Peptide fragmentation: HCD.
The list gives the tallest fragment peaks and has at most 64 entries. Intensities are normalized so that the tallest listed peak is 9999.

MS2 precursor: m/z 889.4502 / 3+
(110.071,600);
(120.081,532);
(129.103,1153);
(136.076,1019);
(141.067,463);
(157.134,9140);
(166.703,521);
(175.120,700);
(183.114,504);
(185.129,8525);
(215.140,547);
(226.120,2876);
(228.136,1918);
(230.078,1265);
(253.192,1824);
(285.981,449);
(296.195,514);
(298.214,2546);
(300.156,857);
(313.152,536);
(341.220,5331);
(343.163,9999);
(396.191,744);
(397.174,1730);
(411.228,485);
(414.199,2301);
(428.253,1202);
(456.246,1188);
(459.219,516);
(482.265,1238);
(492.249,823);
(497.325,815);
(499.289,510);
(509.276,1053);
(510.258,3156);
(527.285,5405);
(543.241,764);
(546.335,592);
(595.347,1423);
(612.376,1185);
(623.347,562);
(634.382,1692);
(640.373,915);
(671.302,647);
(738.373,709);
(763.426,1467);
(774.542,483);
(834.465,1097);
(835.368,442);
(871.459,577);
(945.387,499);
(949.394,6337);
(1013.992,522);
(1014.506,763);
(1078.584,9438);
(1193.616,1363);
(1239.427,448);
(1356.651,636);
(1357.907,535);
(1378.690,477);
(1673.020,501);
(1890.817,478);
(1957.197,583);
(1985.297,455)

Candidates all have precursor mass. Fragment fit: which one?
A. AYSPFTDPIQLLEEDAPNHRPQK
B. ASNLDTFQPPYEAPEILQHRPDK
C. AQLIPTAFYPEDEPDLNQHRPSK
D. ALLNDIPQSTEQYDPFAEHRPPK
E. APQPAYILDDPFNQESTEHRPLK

Answer: D

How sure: 99%
Fragment assignments: LND internal 343.163, y9 1078.584, a2 157.134, b2 185.129, b5 527.285, y3 341.220, b5-NH3 510.258, PQ internal 226.120, b3 298.214, PQST internal 414.199, LN internal 228.136, y5 634.382, y6 763.426, y10 1193.616, ND internal 230.078, y8-H2O^2 482.265, LLND internal 456.246, a6 612.376, y1-H2O 129.103, y7 834.465, b5-H2O 509.276, Y immonium 136.076, b6 640.373, y4 497.325, PQSTE internal 543.241, PFAEHR internal 738.373, PQSTEQ internal 671.302, H immonium 110.071, b6-NH3 623.347, PQS internal 313.152, F immonium 120.081, y17^2 1013.992, a5 499.289